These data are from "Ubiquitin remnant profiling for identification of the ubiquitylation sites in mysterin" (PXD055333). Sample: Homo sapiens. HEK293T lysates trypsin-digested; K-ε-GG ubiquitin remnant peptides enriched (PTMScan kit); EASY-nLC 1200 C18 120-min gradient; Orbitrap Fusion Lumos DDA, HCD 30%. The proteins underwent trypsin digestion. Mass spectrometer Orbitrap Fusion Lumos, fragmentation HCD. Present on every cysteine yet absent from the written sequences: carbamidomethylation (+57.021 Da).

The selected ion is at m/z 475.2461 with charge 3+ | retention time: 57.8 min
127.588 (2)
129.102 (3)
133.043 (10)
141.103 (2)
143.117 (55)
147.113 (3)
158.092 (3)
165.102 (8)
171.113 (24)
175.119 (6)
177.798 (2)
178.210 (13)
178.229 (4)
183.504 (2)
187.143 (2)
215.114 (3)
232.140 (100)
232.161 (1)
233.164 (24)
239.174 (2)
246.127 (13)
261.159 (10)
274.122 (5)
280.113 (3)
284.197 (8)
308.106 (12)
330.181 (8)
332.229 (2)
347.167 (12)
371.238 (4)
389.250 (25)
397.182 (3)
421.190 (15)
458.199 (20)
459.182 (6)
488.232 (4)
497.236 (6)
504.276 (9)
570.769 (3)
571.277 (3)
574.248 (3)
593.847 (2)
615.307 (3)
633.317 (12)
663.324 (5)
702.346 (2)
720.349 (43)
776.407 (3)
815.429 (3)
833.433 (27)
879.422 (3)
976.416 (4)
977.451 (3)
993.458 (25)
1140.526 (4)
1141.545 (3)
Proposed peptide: AVLFCLSEDK[GG]K [98%]
Theoretical neutral mass: 1422.7177 Da | Precursor mass error: -0.9 ppm | Explained intensity: 61% | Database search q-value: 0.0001 | Protein match: Cofilin-1 (CFL1, P23528) | Position in protein: 35-45 | Organism: Homo sapiens | Neutral mass: 1422.716 Da | Order taken from the database: A1-V2
Peak annotations:
a2 143.117
y5 720.349
y6 833.433
y7 993.458
y2 389.250
b2 171.113
internal LF-CO 233.164
internal LFC 421.190
internal CL-CO 246.127
y4 633.317
internal FC 308.106
immonium C(cam) 133.043
internal LF 261.159
y3 504.276
b3 284.197
y7 2+ 497.236
internal CL 274.122
y2-H2O 371.238
y8 1140.526
y7-H2O 2+ 488.232
y1 147.113
y4-H2O 615.307
internal SEDK[GG] 574.248
y8 2+ 570.769
y6-H2O 815.429
y1-H2O 129.102
internal FC-CO 280.113
y5-H2O 702.346